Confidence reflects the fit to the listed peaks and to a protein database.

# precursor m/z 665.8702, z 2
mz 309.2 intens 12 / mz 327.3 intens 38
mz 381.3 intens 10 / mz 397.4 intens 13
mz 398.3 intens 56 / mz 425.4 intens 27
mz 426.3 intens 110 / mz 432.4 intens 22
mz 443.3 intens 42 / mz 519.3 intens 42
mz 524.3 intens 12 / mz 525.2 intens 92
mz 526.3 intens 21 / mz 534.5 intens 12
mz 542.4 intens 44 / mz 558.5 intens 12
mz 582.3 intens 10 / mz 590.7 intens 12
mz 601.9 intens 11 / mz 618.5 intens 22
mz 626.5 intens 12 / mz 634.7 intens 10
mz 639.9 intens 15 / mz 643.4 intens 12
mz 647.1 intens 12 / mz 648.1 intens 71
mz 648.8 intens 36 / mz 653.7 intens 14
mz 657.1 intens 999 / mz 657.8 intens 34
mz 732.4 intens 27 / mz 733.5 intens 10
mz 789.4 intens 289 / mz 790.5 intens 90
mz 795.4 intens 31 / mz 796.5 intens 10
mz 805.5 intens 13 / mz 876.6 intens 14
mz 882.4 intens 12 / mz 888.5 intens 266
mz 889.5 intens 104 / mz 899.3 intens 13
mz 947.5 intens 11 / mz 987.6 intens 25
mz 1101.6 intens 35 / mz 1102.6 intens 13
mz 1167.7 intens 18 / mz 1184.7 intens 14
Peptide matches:
#1 QTNVVGNVSSVVK	0.99
PTMs: none; Chemical formula: C56H99N17O20; Mass error: +0.5 ppm; Bond coverage: 8 of 12; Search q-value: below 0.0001
Fragment assignments: y4 at 432.4, y5 at 519.3, y6 at 618.5, y7 at 732.4, y8 at 789.4, y9 at 888.5, y10 at 987.6, y11 at 1101.6, b4 at 443.3, b5 at 542.4, b4-H2O at 425.4, b4-NH3 at 426.3, b5-NH3 at 525.2, b8-NH3 at 795.4, prec-H2O++ at 657.1, b5-NH3 iso1 at 526.3, y7 iso1 at 733.5, y8 iso1 at 790.5, b8-NH3 iso1 at 796.5, y9 iso1 at 889.5, y11 iso1 at 1102.6

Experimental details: The study covers Bathymodiolus thermophilus and Bathymodiolus azoricus. The sample: material: gill tissue. Enzymatic digestion was performed using trypsin. The fragment scans are low resolution (about ±0.5 m/z).